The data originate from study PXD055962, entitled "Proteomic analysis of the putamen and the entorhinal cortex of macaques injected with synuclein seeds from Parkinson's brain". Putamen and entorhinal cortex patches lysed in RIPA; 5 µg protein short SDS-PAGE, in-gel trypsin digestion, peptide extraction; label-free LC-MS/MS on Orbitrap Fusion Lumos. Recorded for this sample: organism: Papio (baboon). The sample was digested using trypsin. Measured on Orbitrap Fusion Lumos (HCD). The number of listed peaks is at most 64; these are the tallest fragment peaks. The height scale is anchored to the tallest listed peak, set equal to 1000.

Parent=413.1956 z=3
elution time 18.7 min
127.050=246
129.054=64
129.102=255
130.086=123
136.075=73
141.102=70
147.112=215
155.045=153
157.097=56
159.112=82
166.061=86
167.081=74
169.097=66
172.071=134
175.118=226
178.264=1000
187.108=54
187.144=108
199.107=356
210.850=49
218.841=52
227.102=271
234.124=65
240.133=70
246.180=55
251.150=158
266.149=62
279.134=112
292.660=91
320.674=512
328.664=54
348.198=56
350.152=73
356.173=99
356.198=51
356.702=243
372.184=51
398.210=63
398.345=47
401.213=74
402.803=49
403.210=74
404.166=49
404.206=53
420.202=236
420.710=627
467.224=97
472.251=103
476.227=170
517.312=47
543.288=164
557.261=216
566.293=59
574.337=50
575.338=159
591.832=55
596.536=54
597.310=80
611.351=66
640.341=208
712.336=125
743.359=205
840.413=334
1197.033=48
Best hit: GNPEPSVHC[Propionamide]AR
How sure: likely, 75%
Alternative assignments: other (unlikely, 25%)
Neutral mass: 1236.565 Da
Ions assigned: y1 (175.12); y3 (420.20); y4 (557.26); y4++ (279.13); y5++ (328.66); y6 (743.36); y6++ (372.18); y7 (840.41); y7++ (420.71); y9+++ (356.17); b2 (172.07); y8-H2O++ (476.23); b2-NH3 (155.05)